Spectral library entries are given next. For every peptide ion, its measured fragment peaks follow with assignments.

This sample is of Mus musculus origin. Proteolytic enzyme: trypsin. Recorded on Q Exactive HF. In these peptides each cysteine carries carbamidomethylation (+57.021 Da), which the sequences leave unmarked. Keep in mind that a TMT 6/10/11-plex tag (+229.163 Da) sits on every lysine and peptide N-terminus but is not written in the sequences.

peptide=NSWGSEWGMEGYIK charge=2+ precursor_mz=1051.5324
100.104 2
101.072 4
102.056 3 Imm-E
110.072 9
115.087 2
120.081 15
136.076 10 Imm-Y
138.056 4
141.066 3
144.066 2
155.082 3
158.093 3
159.092 7 Imm-W
167.082 4
173.150 6
175.119 8
175.157 4
176.160 10
185.092 3
186.153 5
188.160 12
204.087 4
226.119 3
229.167 3
230.171 100 intact tag
242.113 3
247.197 4
248.181 4
270.109 3
273.213 3
274.093 3
290.087 2
301.244 3
313.244 2
315.259 4
316.219 9 a1
318.112 2 internal-GME
329.239 2
331.218 4
343.255 5
344.214 22 b1
359.213 5
362.205 3
376.276 50 y1
390.202 6
400.276 2
402.255 2
403.251 14 a2
413.235 3 b2-H2O
425.239 3
431.246 23 b2
473.329 4
474.241 9
489.361 16 y2
496.277 2
505.321 2
560.323 2
561.273 3
589.330 11 a3
616.297 2
617.329 8 b3
618.286 4
620.369 3
635.320 4
652.427 4 y3
666.350 3
674.348 10 b4
709.446 14 y4
717.347 5
718.356 11
733.383 6 a5
743.370 2 y11 2+
746.353 18
761.380 10 b5
765.413 3
830.429 5
832.432 4
836.459 4
838.488 6 y5
862.430 9 a6
872.413 2 b6-H2O
873.407 2
881.420 7
890.423 17 b6
909.416 13
952.459 3
969.537 3 y6
977.501 2
978.504 4
980.451 6
981.453 7
1026.550 9 y7
1048.501 4 a7
1064.571 4
1076.501 4 b7
1105.558 3
1107.554 3
1133.524 7 b8
1212.631 4 y8
1450.618 2 b11
Confidence in the match: 99%

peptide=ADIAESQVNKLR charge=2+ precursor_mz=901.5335
101.071 3 Imm-Q
102.056 3 Imm-E
110.072 9
112.087 3 Imm-R-NH3
136.076 3
155.081 3
155.126 2
156.123 3
157.133 2
158.093 3 y1-NH3
171.077 2
173.150 6
175.119 18 y1
175.157 4
186.153 6
188.160 7
229.167 4
230.170 100 intact tag
248.181 5
268.129 2
273.213 9 a1
287.191 3
288.203 2 y2
301.208 10 b1
301.244 2
313.244 4
331.218 9
344.249 3
358.230 4
359.213 24
376.276 27
386.261 2
388.205 3
416.234 50 b2
444.302 4
472.297 9
473.330 5
487.307 4
501.324 2 a3
504.336 14
529.320 10 b3
543.307 3
573.344 3
600.356 11 b4
601.341 12
614.374 4
617.420 8
645.462 3 y3
688.456 9
693.919 3 y10 2+
701.405 2 a5
702.388 5
729.399 9 b5
730.383 14
742.481 5 y4-NH3
743.937 2
757.935 3 b10 2+
759.506 2 y4
777.438 2
786.459 2
816.433 3 b6
816.518 4
823.478 4
831.432 4
858.577 2 y5
859.426 13
871.513 5
876.454 3
892.525 3 parent-H2O 2+
893.021 13 parent-NH3 2+
927.549 2
944.482 4 b7
944.586 3
959.484 3
987.482 11
1004.510 5
1056.637 3 y7-NH3
1073.668 10 y7
1087.552 2
1099.639 2
1115.544 12
1158.596 2
1186.574 11
1202.703 6 y8
1256.723 3 y9-NH3
1273.744 8 y9
1299.659 3
1331.711 2
1369.805 3 y10-NH3
1386.830 12 y10
1427.737 2
1444.794 3
1501.856 4 y11
1572.892 4
1626.916 3
1627.904 5
1629.913 5
1643.934 6
1644.930 14
1646.936 13
Confidence in the match: 99%

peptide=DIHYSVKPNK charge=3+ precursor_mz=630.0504
101.071 2
110.072 14 Imm-H
112.087 2
115.087 2
136.076 4 Imm-Y
141.102 2
155.126 3
156.123 2
158.093 2
158.136 3
159.133 4
173.150 7
175.119 9
175.157 4
176.160 8
183.149 2
186.153 4
188.160 8
229.167 2
230.170 100 intact tag
247.197 4
248.181 4
251.151 2
255.145 2
273.213 16
287.191 2
301.130 2
301.208 21
301.243 3
313.244 3
315.260 5
317.204 2 a1
330.271 2
331.218 4
343.255 9
345.197 23 b1
352.199 4
369.225 4
376.276 24 y1
383.756 2
386.262 3
390.201 2
400.277 2
401.272 6
402.256 3
414.292 5
429.267 17
430.291 6 a2
444.302 7
447.314 3
458.281 10 b2
459.315 4
472.818 2 y4 2+
473.328 8
482.309 8
485.328 4
487.346 2
490.320 3 y2
501.325 2
503.286 5
515.342 6
518.351 3
531.336 2
544.368 3 internal-SVK
559.330 3
565.869 3 y6 2+
567.347 4 a3
586.419 2
587.373 24 y3
595.340 9 b3
597.885 14
613.431 2
614.374 3
616.371 6
637.390 2
647.397 5 y7 2+
651.386 2 b7 2+
669.451 6
707.429 2 internal-YSVK
716.433 3
743.416 4
758.406 3 b4
766.504 13
772.477 2 y9 2+
776.375 3
777.385 7
814.453 4
845.431 4 b5
847.475 3
865.507 2
866.004 5
885.491 2
944.507 2 b6
960.555 2
1037.637 3
1039.643 2
1102.654 3
1103.648 4
1105.652 3
1106.638 3
Confidence in the match: 99%